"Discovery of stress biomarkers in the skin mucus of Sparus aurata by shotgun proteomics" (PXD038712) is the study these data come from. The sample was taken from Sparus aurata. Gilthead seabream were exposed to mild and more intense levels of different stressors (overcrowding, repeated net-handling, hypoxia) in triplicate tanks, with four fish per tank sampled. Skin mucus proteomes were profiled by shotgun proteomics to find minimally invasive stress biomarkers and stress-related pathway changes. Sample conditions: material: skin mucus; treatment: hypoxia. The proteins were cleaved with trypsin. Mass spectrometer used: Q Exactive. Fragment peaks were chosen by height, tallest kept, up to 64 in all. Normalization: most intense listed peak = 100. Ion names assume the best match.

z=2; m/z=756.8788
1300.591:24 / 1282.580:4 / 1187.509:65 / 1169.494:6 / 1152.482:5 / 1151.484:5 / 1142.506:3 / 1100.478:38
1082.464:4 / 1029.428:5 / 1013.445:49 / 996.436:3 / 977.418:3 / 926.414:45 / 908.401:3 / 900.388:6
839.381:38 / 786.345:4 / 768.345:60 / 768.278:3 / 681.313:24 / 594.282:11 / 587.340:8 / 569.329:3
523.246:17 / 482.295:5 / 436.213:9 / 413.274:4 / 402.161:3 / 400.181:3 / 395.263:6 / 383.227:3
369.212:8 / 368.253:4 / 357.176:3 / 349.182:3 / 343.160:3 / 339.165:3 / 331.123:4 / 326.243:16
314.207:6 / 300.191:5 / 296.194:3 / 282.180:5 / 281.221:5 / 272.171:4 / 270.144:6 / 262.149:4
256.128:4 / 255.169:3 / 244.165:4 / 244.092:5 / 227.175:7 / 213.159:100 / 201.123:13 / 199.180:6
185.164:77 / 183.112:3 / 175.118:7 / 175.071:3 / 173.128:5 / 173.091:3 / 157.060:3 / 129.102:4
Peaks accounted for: 175.118 [y1]; 262.149 [y2]; 349.182 [y3]; 436.213 [y4]; 523.246 [y5]; 594.282 [y6]; 681.313 [y7]; 768.345 [y8]; 839.381 [y9]; 926.414 [y10]; 1013.445 [y11]; 1100.478 [y12]; 1187.509 [y13]; 1300.591 [y14]; 213.159 [b2]; 326.243 [b3]; 413.274 [b4]; 587.340 [b6]; 908.401 [y10-18]; 1082.464 [y12-18]; 1169.494 [y13-18]; 1282.580 [y14-18]; 395.263 [b4-18]; 482.295 [b5-18]; 569.329 [b6-18]; 185.164 [a2]; 157.060 [internal-SS-18]; 173.128 [internal-LS-28]; 175.071 [internal-SS]; 183.112 [internal-LS-18]; 199.180 [internal-LL-28]; 201.123 [internal-LS]; 227.175 [internal-LL]; 296.194 [internal-LLS-18]; 314.207 [internal-LLS]
Proposed peptide: VLLSSSSASSASSSSR - very high, 99%
PTMs: none
Formula: C59H105N19O27
Theoretical neutral mass: 1511.7427 Da
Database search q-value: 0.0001
Observed mass: 1511.743 Da